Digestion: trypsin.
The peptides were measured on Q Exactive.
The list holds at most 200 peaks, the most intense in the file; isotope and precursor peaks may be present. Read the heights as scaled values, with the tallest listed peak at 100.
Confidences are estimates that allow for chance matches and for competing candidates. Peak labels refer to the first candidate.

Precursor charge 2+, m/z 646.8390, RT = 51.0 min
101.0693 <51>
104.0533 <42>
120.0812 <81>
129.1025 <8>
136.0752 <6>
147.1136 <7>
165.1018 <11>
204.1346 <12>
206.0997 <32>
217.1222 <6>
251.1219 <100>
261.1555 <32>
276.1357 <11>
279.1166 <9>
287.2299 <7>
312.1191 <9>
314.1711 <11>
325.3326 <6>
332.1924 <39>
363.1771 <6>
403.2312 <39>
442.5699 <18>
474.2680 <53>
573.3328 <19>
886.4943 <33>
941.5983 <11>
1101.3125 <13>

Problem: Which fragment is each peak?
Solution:
* 147.1136 = y1
* 204.1346 = y2
* 261.1555 = y3
* 332.1924 = y4
* 403.2312 = y5
* 474.2680 = y6
* 573.3328 = y7
* 886.4943 = y10
* 279.1166 = b2
* 129.1025 = y1-H2O
* 251.1219 = a2
* 276.1357 = internal FQ
* 314.1711 = internal AEL
* 104.0533 = immonium M
* 120.0812 = immonium F

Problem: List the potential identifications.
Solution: MFQAELVAAAGGK
Match confidence: near certain, 99%
Other contenders: none close

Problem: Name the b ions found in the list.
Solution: b2.

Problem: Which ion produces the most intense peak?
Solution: mz=251.1219; ion=a2; description=the first 2 residues (MF), charge 1+, minus CO

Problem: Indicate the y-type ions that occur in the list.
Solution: y1, y2, y3, y4, y5, y6, y7 and y10.